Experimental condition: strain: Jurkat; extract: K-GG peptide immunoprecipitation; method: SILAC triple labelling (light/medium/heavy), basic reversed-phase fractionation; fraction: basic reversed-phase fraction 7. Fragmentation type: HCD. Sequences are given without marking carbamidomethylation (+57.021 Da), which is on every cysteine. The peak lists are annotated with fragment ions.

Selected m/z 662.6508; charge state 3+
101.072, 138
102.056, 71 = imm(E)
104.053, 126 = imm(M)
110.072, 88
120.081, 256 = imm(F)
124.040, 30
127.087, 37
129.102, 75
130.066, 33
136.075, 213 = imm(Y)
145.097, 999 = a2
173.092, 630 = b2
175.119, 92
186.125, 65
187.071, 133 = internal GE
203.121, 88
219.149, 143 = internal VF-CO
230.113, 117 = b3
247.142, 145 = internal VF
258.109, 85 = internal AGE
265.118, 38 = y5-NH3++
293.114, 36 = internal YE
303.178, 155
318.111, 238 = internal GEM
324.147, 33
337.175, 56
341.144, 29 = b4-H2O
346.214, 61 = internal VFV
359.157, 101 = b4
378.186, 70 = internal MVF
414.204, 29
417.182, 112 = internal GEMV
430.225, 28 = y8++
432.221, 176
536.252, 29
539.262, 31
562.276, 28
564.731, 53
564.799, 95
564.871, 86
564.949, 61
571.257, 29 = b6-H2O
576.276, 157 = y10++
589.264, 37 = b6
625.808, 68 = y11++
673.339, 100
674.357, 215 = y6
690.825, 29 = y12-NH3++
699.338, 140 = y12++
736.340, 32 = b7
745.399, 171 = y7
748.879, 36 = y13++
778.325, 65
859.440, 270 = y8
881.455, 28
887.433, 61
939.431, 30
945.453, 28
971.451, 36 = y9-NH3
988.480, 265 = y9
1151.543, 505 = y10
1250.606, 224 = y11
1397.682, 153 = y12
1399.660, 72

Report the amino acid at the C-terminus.
Asparagine (N)

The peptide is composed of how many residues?
The peptide is 18 residues long.

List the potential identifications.
TAGEMVFVYENAKEGARN (confidence 0.99)

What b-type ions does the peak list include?
b2, b3, b4, b6 and b7.

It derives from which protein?
BTB/POZ domain-containing protein 10 (BTBD10, Q9BSF8), residues 145 to 162.

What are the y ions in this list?
y6, y7, y8, y9, y10, y11, y12 and y13.

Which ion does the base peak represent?
The ion a2 gives the peak at m/z 145.097; it corresponds to the first 2 residues (TA), charge 1+, minus CO.